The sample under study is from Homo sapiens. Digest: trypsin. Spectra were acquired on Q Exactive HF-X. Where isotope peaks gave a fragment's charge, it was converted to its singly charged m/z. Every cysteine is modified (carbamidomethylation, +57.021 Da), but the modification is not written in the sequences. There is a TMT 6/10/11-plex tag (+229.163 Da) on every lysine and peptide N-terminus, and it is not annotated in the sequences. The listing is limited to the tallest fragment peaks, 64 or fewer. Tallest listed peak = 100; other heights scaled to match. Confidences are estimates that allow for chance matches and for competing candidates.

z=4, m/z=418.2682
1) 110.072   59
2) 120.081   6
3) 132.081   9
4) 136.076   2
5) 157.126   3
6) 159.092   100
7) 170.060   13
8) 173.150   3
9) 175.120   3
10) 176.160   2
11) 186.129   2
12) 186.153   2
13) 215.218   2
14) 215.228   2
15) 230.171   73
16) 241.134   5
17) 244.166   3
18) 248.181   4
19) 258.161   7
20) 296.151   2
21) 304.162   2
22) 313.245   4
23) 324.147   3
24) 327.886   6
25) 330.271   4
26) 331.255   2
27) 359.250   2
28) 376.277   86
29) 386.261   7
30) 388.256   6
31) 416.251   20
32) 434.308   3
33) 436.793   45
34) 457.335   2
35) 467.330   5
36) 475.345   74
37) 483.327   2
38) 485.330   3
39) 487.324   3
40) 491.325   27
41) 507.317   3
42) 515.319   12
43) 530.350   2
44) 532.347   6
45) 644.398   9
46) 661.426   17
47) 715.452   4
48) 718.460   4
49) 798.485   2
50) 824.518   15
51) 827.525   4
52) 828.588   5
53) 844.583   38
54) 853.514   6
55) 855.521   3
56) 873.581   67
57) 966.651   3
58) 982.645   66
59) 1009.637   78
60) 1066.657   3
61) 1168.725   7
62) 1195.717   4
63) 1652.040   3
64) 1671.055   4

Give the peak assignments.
[(376.277, "y1 +K"), (475.345, "y2 +V"), (661.426, "y3 +W"), (798.485, "y4 +H"), (416.251, "b1 +W"), (515.319, "b2 +V"), (436.793, "b3^2 +K"), (1009.637, "b4 +H"), (1195.717, "b5 +W"), (359.250, "y1-17"), (457.335, "y2-18"), (644.398, "y3-17"), (388.256, "a1"), (487.324, "a2"), (844.583, "a3"), (296.151, "internal HW-28"), (324.147, "internal HW"), (110.072, "H immonium"), (159.092, "W immonium"), (230.171, "cleaved tag")]

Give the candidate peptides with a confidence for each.
WVKHWVK
ID confidence: 0.99

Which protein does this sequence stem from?
Ras GTPase-activating-like protein IQGAP1 (IQGAP1, P46940), residues 685 to 691.

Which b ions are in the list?
b1, b2, b3, b4 and b5.